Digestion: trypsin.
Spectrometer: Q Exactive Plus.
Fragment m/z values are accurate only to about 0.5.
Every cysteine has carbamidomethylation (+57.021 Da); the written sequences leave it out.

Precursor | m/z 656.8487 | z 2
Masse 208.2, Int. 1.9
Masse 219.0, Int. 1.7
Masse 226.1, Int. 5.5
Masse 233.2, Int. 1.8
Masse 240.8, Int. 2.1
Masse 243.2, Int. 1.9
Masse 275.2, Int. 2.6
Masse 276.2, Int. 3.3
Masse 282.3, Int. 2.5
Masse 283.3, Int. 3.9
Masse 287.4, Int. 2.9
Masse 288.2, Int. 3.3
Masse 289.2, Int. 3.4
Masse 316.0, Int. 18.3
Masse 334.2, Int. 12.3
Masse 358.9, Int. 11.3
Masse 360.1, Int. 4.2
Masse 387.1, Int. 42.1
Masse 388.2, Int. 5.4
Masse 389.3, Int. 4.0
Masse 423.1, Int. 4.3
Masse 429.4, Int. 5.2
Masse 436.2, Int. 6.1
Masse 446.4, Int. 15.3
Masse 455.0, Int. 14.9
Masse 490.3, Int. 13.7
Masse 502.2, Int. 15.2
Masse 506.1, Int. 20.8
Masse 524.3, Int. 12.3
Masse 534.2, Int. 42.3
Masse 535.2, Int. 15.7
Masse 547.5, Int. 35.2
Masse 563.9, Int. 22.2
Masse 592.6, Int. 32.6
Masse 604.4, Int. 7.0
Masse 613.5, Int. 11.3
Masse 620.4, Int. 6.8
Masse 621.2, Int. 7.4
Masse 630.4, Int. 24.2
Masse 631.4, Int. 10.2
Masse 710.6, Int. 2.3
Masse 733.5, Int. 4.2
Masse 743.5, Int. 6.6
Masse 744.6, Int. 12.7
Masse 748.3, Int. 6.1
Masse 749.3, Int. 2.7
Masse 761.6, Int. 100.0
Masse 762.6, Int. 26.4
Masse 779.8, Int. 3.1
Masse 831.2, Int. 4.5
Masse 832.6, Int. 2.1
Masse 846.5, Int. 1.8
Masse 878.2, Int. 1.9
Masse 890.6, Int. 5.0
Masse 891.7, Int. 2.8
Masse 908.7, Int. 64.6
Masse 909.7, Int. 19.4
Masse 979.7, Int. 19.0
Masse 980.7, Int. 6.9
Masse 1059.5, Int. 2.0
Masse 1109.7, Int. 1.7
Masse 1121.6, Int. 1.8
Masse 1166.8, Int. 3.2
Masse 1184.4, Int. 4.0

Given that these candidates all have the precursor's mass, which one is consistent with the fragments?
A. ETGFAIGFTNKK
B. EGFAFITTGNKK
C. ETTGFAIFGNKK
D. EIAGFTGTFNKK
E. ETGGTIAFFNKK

Candidate B, EGFAFITTGNKK. The b and y ion matches total 8 for A, 13 for B, 5 for C, 5 for D and 7 for E.

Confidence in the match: 99%
Fragment matches: 275.2 is y2; 446.4 is y4; 547.5 is y5; 761.6 is y7; 908.7 is y8; 455.0 is y8^2; 979.7 is y9; 490.3 is y9^2; 563.9 is y10^2; 592.6 is y11^2; 334.2 is b3; 429.4 is y4-NH3; 630.4 is y6-H2O; 316.0 is y6-H2O^2; 743.5 is y7-H2O; 744.6 is y7-NH3; 890.6 is y8-H2O; 1109.7 is y10-NH3; 534.2 is b5-H2O; 524.3 is a5; 535.2 is b5-H2O M+1; 762.6 is y7 M+1; 891.7 is y8-H2O M+1; 909.7 is y8 M+1; 980.7 is y9 M+1